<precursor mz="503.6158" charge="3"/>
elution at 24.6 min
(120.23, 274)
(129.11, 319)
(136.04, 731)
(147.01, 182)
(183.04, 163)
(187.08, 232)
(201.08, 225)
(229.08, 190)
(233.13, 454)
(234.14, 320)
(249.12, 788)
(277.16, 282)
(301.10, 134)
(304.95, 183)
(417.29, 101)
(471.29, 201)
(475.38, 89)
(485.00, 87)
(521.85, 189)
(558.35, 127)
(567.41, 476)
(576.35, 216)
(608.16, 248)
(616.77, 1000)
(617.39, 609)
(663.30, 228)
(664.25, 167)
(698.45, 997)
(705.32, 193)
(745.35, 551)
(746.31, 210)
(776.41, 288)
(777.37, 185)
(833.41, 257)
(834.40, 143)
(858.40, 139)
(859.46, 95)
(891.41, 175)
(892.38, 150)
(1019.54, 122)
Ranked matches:
1. LYVNSVKETGLASK (near certain, 99%)
Mods: none | Protein match: Rho guanine nucleotide exchange factor TIAM1 (Tiam1, Q60610) | Residues: 873-886 | Observed mass: 1507.826 Da
Annotation: {"129.11": "y1-H2O+", "136.04": "immonium Y", "147.01": "y1+", "234.14": "y2+", "249.12": "a2+", "277.16": "b2+", "417.29": "y8++", "475.38": "y5+", "558.35": "y6-H2O+ or y11-H2O++", "567.41": "y11++", "576.35": "y6+", "616.77": "y12++", "698.45": "y13++", "705.32": "y7+", "833.41": "y8+", "834.40": "y8+ isotope", "1019.54": "y10+"}

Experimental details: Derived from Mus musculus. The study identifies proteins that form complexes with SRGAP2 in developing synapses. Conditions of this sample: strain: Swiss; material: brain synaptic membrane fraction; time: postnatal day 15; extract: co-immunoprecipitation, on-bead tryptic digest. Proteolytic enzyme: trypsin. MS instrument: Orbitrap Fusion | fragmentation: HCD. MS2 resolution: low (0.5 m/z tolerance).